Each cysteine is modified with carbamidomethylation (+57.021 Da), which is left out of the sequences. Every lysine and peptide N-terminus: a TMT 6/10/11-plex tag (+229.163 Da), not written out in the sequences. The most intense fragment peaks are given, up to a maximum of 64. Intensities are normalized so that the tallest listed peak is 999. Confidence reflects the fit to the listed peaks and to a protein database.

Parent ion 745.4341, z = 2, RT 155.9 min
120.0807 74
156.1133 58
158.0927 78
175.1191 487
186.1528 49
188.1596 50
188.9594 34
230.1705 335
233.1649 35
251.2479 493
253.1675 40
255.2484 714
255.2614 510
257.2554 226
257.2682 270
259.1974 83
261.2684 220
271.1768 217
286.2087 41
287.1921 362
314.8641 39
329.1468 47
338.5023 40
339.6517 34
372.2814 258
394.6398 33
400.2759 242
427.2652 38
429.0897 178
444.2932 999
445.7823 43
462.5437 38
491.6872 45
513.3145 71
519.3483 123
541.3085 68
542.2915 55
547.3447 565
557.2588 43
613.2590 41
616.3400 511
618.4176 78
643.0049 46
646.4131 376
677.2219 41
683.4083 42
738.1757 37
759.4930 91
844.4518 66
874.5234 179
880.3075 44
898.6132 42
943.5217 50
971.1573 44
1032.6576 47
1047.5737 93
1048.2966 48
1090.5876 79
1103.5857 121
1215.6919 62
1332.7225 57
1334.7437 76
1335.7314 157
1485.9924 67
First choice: GLFVIDGN[+0.9840]GVLR
Assignment confidence: secure, 98%
Theoretical neutral mass: 1488.8503 Da; Mass error: +2.2 ppm; Explained intensity: 56%; Cleavages seen: 9 of 11; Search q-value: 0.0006; Measured neutral mass: 1488.854 Da; Order not fixed by the main ion series: G7-N8, V10-L11
Labelled peaks:
F immonium 120.0807
y1-NH3+ 158.0927
y1+ 175.1191
cleaved tag 230.1705
a1+ 259.1974
y2-NH3+ 271.1768
b1+ 287.1921
int(GN[+0.9840]GV) 329.1468
a2+ 372.2814
b2+ 400.2759
y4-NH3+ 427.2652
y4+ 444.2932
a3+ 519.3483
y5-NH3+ 542.2915
b3+ 547.3447
y6+ 616.3400
a4+ 618.4176
b4+ 646.4131
b5+ 759.4930
y8+ 844.4518
b6+ 874.5234
y9+ 943.5217
y10+ 1090.5876
b9+ 1103.5857

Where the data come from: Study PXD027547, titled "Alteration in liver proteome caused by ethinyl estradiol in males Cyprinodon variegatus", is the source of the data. Organism: Cyprinodon variegatus. Recorded for this sample: run type: fraction series; material: liver; sex: male; TMT mix: 5 ethinyl estradiol 100 ng/L pools and 5 solvent control (DMSO) pools; time: 7 days exposure. Proteins were subjected to digestion with trypsin. MS/MS acquired on LTQ Orbitrap Elite.